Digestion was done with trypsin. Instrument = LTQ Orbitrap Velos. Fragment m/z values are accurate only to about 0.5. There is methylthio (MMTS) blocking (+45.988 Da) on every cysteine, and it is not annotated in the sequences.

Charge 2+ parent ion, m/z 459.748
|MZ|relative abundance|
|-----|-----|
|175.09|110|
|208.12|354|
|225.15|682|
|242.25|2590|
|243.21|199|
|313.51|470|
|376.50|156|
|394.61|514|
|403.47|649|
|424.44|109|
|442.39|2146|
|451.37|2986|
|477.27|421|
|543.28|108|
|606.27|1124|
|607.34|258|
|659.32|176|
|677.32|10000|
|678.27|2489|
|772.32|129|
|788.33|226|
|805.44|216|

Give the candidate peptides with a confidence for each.
LQAETTQK
Confidence: 0.99

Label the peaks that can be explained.
225.15: b2-NH3+
242.25: b2+
403.47: y7++
442.39: b4+
477.27: y4+
543.28: b5+
606.27: y5+
607.34: y5+ iso1
659.32: y6-H2O+
677.32: y6+
678.27: y6+ iso1
772.32: b7+
788.33: y7-NH3+
805.44: y7+